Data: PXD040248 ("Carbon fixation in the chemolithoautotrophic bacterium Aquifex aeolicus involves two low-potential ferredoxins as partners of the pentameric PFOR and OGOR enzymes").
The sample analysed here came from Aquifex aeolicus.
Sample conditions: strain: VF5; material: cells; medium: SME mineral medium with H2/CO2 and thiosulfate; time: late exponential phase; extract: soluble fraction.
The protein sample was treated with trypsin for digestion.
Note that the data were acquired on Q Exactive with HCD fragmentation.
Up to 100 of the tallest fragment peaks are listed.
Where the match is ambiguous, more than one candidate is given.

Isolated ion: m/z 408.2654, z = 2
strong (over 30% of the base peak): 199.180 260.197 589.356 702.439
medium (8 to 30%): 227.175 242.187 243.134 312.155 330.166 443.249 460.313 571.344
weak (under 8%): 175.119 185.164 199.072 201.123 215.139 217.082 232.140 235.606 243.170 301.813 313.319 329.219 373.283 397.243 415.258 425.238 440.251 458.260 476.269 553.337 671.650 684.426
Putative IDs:
  ILESLKI	98%
Calculated monoisotopic mass: 814.5164 Da | Precursor mass error: -0.2 ppm | Cleavages seen: 6 of 6 | Protein match: Gfo/Idh/MocA-like oxidoreductase N-terminal domain-containing protein (aq_440, O66751) | Protein positions: 258-264 | Measured neutral mass: 814.516 Da
Marked peaks:
- 199.180: a2
- 589.356: y5
- 702.439: y6
- 260.197: y2
- 571.344: y5-H2O
- 227.175: b2
- 460.313: y4
- 242.187: y2-H2O
- 312.155: int. LES-H2O
- 330.166: int. LES
- 243.134: int. LE
- 443.249: b4
- 373.283: y3
- 425.238: b4-H2O
- 201.123: int. SL
- 458.260: int. ESLK
- 199.072: int. ES-H2O
- 415.258: a4
- 243.170: y2-NH3
- 329.219: int. SLK
- 215.139: int. LE-CO
- 217.082: int. ES
- 684.426: b6